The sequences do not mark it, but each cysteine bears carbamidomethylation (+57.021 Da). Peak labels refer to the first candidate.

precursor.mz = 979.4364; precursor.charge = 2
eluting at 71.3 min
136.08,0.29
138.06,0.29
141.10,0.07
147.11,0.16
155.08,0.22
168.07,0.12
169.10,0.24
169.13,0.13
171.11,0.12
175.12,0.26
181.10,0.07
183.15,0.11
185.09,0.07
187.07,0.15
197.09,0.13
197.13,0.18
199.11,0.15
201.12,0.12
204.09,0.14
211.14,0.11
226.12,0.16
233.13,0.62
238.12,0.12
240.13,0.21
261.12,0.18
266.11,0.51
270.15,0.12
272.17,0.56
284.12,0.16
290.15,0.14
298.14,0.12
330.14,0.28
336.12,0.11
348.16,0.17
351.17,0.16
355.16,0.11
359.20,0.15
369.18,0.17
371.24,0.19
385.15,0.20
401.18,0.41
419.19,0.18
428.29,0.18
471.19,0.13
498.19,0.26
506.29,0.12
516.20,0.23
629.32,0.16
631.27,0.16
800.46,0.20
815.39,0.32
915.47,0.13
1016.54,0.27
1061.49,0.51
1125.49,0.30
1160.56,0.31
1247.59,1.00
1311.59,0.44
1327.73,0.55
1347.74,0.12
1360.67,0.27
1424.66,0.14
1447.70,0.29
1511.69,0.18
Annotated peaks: 175.12 is y1 +R; 272.17 is y2 +P; 371.24 is y3 +V; 629.32 is y5 +EE; 815.39 is y7 +GE; 1125.49 is y9 +M[+15.9949]Y; 1311.59 is y11 +SV; 1424.66 is y12 +I; 1511.69 is y13 +S; 187.07 is b2 +EG; 284.12 is b3 +P; 1061.49 is y9-CH4SO; 1160.56 is y10-CH4SO; 1247.59 is y11-CH4SO; 1360.67 is y12-CH4SO; 1447.70 is y13-CH4SO; 266.11 is b3-H2O; 516.20 is b5-H2O; 330.14 is internal PYS-H2O; 348.16 is internal PYS; 136.08 is immonium Y
Top hit: EGPYSISVM[+15.9949]YGEEEVPR, probability 0.99
Modified residues: oxidation on M9
Chemical formula: C85H128N20O31S
Cleavages seen: 11 of 16
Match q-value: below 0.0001
Organism: Felis catus
Observed mass: 1956.858 Da

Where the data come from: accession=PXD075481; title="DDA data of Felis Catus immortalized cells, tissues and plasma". Sampled organism(s): Felis catus. Conditions of this sample: material: brain tissue; health: healthy. Digestion enzyme: trypsin. Fragment spectra were generated by HCD and measured on Q Exactive HF.